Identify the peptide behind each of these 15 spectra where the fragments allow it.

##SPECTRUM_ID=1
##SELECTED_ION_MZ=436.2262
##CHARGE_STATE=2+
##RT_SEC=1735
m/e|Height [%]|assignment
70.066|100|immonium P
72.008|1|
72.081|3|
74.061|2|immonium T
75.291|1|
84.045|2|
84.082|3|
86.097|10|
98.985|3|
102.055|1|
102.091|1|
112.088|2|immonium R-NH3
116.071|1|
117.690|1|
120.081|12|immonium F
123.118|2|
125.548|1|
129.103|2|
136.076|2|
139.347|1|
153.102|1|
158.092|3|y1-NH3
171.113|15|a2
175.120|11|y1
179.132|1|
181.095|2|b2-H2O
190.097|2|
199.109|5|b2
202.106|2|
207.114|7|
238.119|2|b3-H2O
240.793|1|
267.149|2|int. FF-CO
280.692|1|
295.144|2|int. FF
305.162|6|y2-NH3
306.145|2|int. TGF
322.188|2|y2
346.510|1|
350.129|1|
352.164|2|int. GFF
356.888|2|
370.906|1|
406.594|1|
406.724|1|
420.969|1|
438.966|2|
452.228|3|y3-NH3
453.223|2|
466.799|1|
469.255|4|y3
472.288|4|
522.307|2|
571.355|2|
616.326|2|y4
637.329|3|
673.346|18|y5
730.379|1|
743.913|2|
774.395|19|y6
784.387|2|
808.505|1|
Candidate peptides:
1. PTGFFFR (0.99)

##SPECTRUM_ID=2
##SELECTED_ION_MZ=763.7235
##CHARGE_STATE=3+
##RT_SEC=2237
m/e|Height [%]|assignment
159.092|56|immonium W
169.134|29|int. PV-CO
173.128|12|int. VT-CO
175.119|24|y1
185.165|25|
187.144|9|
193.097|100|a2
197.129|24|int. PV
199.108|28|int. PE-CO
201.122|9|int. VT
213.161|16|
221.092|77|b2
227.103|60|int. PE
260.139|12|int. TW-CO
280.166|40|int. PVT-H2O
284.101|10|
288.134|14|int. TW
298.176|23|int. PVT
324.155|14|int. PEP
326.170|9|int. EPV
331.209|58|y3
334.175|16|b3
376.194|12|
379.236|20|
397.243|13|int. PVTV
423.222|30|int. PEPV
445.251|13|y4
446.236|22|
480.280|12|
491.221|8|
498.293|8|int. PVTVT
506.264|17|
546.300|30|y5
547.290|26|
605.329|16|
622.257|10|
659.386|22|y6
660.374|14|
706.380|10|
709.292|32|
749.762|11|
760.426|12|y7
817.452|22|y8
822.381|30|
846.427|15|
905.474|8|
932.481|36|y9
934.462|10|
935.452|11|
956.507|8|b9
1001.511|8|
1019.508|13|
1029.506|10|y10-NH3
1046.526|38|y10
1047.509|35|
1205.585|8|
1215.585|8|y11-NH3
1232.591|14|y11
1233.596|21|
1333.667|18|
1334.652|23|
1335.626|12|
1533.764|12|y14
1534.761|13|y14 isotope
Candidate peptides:
1. GYLPEPVTVTWNS(fo)GTLTNGVR (0.90)

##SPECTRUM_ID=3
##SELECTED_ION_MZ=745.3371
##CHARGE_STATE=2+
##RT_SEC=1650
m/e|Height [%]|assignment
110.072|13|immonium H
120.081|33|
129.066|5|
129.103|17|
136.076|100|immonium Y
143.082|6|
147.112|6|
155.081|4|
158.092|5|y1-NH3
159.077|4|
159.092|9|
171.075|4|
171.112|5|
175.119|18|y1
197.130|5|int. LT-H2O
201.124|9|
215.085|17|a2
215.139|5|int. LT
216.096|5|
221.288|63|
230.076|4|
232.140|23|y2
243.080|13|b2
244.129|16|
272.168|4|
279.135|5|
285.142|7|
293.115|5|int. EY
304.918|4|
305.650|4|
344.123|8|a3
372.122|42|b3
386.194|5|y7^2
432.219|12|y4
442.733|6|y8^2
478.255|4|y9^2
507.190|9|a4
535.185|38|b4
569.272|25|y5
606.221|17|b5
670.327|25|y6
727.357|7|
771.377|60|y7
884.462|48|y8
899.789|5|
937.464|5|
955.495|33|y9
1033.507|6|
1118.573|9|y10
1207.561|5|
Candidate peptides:
1. C(pyrocam)VEYALTTHAEGR (0.40)

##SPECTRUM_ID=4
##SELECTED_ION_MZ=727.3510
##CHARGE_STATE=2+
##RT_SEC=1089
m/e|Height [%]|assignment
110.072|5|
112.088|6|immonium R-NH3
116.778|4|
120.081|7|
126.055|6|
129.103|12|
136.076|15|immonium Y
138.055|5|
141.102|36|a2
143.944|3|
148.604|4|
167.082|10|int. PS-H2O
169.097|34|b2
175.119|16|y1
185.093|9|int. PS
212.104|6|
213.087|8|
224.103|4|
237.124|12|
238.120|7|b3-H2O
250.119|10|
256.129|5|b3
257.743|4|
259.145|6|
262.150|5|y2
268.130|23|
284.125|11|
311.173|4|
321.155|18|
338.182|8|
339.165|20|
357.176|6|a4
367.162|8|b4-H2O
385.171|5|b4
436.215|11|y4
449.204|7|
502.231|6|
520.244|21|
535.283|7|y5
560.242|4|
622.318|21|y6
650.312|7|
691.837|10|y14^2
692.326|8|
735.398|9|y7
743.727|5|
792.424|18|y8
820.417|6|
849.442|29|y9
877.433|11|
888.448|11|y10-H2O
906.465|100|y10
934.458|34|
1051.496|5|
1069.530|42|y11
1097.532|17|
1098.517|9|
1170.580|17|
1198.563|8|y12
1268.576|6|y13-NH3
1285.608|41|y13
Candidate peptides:
1. APST(fo)YGGGLSVSSSR (0.65)
2. APS(fo)TYGGGLSVSSSR (0.20)
The peaks do not settle the modification site.

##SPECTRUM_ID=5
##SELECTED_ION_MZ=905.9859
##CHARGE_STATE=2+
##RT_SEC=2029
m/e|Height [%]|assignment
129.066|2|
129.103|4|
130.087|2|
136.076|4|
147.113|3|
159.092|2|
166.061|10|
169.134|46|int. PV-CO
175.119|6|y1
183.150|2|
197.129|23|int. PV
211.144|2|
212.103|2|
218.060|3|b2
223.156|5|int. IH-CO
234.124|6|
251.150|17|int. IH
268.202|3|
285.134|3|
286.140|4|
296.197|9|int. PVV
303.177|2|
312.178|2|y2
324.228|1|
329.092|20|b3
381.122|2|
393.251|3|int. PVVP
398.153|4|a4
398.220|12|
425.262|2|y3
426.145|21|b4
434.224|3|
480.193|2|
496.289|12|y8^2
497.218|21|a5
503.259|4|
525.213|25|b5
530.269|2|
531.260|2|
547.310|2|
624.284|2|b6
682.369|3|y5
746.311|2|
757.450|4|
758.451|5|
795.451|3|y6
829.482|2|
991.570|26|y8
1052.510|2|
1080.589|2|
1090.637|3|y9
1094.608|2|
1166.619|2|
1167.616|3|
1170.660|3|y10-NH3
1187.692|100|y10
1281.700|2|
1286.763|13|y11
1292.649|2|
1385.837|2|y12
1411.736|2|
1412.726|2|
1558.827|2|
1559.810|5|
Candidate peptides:
1. C(cam)GQ(-nh3)PVVPVPVIQEIHR (0.75)

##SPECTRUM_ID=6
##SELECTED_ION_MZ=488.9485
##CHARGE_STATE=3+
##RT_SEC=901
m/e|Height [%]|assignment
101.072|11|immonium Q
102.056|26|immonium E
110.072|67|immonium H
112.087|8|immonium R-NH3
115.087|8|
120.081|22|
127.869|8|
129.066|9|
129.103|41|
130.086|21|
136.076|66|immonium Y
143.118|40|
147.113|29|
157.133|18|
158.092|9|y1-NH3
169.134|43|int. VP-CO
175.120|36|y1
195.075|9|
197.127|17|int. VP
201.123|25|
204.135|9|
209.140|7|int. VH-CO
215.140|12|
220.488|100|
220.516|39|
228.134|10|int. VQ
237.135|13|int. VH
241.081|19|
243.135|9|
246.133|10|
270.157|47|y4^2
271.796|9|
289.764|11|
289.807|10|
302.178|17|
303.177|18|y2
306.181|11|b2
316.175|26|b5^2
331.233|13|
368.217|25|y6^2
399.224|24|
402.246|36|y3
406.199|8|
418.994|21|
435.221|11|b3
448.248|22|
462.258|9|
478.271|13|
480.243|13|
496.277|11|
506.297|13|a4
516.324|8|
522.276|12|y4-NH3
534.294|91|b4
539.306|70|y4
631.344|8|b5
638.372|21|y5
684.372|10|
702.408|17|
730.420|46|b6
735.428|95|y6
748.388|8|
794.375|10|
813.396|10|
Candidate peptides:
1. YK(me)EVPVPVHVQR (0.80)
2. YKE(me)VPVPVHVQR (0.10)
The peaks do not settle the modification site.

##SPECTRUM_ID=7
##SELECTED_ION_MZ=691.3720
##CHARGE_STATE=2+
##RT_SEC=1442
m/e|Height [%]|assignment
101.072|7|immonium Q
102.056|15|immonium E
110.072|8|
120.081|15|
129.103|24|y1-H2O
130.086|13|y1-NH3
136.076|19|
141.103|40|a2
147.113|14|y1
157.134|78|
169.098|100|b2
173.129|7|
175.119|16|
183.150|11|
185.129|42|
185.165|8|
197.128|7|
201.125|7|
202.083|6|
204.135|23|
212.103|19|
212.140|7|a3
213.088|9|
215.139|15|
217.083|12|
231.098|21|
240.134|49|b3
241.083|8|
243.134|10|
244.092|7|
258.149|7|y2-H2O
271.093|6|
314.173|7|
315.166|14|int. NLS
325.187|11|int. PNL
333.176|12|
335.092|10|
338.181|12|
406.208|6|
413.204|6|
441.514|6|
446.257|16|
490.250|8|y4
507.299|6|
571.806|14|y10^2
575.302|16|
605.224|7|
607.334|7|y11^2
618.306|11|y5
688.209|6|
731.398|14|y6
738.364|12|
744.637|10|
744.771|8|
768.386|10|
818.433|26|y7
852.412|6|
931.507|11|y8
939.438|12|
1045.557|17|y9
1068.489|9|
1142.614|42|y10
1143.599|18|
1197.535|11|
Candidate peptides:
1. PAAPNLSLQDVEK (0.99)

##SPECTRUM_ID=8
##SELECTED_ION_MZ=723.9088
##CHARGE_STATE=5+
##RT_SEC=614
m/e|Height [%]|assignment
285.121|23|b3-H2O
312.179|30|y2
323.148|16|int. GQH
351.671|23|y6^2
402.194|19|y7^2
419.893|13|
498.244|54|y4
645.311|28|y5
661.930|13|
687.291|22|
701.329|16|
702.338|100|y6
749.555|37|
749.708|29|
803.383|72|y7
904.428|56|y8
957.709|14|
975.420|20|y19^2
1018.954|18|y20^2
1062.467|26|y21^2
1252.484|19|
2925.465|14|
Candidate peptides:
1. SSQSNYGQHGSGSSQSSGYGQHGSSSGQTTGFGQ(deam)HR (0.85)

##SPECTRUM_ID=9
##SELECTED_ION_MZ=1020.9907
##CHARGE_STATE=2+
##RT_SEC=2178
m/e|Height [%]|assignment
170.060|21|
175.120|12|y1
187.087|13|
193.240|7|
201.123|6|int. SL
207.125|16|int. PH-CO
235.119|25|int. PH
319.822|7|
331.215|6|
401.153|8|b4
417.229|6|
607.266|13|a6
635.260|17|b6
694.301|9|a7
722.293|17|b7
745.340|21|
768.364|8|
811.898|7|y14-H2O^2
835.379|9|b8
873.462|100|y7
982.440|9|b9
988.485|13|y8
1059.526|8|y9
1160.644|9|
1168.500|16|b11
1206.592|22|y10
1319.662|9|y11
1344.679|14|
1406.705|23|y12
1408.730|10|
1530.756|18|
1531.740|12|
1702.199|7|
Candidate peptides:
1. C(pyrocam)GSLPHSLFADPQTVIC(cam)R (0.35)

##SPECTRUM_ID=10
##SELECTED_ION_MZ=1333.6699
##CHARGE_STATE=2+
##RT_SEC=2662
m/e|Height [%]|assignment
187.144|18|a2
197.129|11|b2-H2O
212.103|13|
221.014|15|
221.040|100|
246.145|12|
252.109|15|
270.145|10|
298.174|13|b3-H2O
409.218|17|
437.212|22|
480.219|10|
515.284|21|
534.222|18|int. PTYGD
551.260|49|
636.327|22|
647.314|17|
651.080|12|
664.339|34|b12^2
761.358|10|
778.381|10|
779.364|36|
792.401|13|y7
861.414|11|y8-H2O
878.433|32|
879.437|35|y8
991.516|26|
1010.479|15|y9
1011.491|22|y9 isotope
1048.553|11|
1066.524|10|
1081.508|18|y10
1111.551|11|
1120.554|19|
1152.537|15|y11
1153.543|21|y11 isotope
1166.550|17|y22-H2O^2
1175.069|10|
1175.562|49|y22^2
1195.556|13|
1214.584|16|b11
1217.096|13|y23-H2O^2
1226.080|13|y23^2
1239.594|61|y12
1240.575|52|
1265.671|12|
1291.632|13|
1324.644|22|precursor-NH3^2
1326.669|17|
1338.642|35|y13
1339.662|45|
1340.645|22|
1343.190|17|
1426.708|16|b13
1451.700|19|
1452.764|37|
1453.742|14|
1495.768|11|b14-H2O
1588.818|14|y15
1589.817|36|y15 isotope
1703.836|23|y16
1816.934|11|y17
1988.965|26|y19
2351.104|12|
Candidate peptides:
1. LTTPTYGDLN(deam)HLVSAAMSGVTC(cam)SLR as its M+1 isotope (0.90)

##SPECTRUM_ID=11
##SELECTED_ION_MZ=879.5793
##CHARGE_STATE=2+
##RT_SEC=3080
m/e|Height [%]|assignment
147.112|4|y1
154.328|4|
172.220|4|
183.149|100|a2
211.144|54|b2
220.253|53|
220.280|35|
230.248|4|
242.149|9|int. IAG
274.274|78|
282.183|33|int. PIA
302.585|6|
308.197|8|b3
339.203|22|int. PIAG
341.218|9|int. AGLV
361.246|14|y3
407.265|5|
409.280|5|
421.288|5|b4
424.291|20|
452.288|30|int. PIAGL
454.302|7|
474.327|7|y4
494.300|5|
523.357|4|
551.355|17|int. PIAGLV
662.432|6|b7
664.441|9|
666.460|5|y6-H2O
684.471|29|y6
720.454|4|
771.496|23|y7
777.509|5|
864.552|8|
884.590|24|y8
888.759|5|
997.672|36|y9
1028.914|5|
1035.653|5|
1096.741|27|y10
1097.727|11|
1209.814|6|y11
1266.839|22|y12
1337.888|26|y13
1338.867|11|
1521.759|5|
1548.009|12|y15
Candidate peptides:
1. PIPIAGLVLLSPLLTLK (0.99)

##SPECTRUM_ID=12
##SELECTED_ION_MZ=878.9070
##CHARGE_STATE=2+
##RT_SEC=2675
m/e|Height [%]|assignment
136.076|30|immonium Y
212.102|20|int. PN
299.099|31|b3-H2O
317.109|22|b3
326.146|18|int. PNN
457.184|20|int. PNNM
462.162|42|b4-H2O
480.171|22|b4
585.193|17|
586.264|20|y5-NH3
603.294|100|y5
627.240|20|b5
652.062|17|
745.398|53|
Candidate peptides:
1. (fo)-NSSYFVEWIPNNMK (0.40)

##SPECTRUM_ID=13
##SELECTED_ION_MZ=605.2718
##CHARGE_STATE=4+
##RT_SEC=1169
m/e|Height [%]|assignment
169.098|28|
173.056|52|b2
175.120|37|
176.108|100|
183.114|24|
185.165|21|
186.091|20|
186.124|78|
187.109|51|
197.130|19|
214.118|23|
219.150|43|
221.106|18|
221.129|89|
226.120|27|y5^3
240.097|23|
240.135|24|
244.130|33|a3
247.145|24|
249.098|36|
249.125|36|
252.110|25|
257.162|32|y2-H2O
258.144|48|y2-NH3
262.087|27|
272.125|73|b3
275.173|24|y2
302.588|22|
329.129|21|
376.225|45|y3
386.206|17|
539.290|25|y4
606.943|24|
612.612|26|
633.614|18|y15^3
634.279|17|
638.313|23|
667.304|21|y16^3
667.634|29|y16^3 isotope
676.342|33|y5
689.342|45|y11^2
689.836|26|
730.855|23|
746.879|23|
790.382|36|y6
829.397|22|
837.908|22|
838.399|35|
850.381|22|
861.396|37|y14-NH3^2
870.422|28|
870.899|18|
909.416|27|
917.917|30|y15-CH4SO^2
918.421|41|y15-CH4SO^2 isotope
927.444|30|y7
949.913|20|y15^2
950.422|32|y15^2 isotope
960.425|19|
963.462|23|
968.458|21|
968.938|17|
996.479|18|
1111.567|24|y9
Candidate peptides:
1. GDVFTC(cam)S(fo)VM(ox)HEALHNHYTQK (0.65)
2. GDVFT(fo)C(cam)SVM(ox)HEALHNHYTQK (0.25)
The peaks do not settle the modification site.

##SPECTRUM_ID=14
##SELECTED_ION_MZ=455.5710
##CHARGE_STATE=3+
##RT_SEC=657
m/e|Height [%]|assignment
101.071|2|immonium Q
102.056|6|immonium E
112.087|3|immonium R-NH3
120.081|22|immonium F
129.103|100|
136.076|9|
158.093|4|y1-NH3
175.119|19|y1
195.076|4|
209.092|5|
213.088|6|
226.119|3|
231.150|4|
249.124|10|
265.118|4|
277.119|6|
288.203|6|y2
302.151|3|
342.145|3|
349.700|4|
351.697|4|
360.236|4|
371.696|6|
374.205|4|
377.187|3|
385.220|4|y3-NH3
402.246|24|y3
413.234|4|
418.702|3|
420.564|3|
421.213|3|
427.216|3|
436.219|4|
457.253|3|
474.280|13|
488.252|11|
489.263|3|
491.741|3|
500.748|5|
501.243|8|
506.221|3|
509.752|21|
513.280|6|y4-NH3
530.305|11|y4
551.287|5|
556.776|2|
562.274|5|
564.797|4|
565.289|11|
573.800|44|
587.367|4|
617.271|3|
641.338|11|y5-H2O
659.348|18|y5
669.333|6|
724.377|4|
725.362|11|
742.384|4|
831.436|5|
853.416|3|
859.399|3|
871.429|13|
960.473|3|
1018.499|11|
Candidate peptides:
1. (cam)-IKFEMEQNLR (0.30)
2. IKFE(cam)MEQNLR (0.25)
3. IK(cam)FEMEQNLR (0.15)
4. IKFEM(cam)EQNLR (0.05)
The peaks do not settle the modification site.

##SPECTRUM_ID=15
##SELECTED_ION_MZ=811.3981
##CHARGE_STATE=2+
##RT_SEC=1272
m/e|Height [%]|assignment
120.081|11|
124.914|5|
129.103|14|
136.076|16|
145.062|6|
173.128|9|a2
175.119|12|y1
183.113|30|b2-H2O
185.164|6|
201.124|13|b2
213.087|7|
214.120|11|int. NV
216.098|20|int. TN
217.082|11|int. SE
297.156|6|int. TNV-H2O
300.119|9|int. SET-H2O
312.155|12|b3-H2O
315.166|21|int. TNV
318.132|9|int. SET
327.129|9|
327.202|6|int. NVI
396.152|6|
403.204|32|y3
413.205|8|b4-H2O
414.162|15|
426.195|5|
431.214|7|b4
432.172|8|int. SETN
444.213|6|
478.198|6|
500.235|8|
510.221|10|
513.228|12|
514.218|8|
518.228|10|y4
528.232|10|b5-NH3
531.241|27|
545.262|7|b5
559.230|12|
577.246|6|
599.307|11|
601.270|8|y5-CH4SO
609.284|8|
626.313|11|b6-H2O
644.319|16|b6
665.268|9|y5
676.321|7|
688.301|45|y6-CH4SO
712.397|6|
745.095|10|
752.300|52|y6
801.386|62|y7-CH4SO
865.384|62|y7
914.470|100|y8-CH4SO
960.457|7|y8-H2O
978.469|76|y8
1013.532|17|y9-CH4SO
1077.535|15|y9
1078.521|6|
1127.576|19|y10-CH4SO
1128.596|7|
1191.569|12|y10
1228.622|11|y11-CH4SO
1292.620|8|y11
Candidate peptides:
1. ISETNVILSM(ox)DNNR (0.99)

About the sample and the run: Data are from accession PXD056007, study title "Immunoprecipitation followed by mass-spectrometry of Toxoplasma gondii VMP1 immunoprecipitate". This sample is of Toxoplasma gondii RH origin. Sample details: strain: RH TIR1; material: tachyzoites grown in human foreskin fibroblasts; genotype: VMP1 auxin-inducible degron, HA-tagged; treatment: no auxin (IAA); time: 48 h post-infection; extract: anti-HA immunoprecipitate. Cleavage enzyme: trypsin. Measured on Q Exactive HF (HCD).